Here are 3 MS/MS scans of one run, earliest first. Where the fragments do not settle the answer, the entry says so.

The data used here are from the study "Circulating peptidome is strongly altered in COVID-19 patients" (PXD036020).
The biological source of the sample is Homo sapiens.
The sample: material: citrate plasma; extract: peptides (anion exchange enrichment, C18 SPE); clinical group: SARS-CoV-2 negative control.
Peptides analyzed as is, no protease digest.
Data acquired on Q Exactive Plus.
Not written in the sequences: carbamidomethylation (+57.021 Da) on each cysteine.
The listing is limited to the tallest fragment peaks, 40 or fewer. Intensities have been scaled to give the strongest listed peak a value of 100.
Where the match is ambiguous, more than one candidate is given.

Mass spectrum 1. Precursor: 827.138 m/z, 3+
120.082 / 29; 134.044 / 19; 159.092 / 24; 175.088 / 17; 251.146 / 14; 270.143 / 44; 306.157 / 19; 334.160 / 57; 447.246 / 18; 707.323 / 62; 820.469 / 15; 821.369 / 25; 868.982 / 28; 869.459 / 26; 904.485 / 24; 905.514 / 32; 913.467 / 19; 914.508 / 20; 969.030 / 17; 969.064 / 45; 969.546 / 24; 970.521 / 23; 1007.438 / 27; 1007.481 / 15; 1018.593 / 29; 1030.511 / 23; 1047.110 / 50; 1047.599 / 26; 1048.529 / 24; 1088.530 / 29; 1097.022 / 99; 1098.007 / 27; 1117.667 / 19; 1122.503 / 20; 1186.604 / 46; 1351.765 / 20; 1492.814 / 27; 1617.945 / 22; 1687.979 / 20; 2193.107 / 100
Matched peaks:
y15: 1617.945
y18++: 969.064
y19++: 1018.593
y20++: 1047.110
b3-H2O: 270.143
F immonium: 120.082
Matches:
1) STVVGVFTAPGLHLKQPFVQGLAL	0.60

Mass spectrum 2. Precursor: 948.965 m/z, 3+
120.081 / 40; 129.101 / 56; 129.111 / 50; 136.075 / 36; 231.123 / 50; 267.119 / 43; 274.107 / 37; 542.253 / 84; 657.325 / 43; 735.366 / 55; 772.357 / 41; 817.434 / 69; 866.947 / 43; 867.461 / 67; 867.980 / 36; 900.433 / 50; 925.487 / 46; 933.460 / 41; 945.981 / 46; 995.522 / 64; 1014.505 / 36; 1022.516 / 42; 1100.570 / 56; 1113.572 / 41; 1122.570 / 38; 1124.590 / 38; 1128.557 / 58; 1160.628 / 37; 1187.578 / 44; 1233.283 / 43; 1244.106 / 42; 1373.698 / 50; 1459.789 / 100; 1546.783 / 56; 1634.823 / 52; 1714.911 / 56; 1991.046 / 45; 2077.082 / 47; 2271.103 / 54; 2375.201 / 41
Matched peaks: no assignments
Matches: unassigned

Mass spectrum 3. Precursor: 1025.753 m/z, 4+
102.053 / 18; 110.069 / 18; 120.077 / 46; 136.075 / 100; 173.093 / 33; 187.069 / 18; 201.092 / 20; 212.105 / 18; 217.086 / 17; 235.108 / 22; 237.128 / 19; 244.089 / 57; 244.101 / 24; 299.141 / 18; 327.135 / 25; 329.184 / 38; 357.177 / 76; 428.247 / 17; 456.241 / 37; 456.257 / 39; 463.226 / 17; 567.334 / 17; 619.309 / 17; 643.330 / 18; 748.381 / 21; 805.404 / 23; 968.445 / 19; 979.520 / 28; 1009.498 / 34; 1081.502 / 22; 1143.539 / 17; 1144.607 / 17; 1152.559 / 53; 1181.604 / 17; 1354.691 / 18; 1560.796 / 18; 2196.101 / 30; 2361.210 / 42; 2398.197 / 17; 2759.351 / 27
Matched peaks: no assignments
Matches: unidentified